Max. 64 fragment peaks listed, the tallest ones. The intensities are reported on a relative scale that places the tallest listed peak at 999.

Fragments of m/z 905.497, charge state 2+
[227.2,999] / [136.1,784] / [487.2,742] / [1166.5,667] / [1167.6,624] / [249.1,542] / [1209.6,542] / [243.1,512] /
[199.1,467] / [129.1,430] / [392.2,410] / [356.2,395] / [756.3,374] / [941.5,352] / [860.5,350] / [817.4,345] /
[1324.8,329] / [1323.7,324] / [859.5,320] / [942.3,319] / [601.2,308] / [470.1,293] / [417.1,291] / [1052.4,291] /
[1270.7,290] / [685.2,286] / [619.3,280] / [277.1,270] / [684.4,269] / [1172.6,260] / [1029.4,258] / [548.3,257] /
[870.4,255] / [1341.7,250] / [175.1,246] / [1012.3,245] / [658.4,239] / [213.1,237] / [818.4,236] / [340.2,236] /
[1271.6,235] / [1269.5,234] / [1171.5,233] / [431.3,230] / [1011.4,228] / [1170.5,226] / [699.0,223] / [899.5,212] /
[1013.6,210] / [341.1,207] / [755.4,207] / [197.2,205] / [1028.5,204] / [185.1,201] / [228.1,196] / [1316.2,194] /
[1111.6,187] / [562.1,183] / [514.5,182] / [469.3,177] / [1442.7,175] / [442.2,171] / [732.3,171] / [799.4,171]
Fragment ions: {"487.2": "y4", "601.2": "y5 +N", "941.5": "y8 +KLV", "1341.7": "y12", "227.2": "b2 +LL", "340.2": "b3 +I", "469.3": "b4 +E", "1209.6": "b11", "1323.7": "b12 +N", "243.1": "y2-18", "470.1": "y4-17", "199.1": "a2", "1324.8": "b12 iso1"}
Assignment: LLIEEEAAKLVNPEEL (confidence 90%)
Formula: C81H136N18O28
Theoretical neutral mass: 1808.9771 Da
Intensity explained: 28%
Bonds covered: 6 of 15
Peptide ends: one end was not made by the enzyme
Stretches of unproven order: E5-A8, K9-V11, P13-L16

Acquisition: Protein cleavage by trypsin. The fragmentation method was HCD, and the measurements were made on Orbitrap Fusion. Fragment tolerance: 0.5 m/z.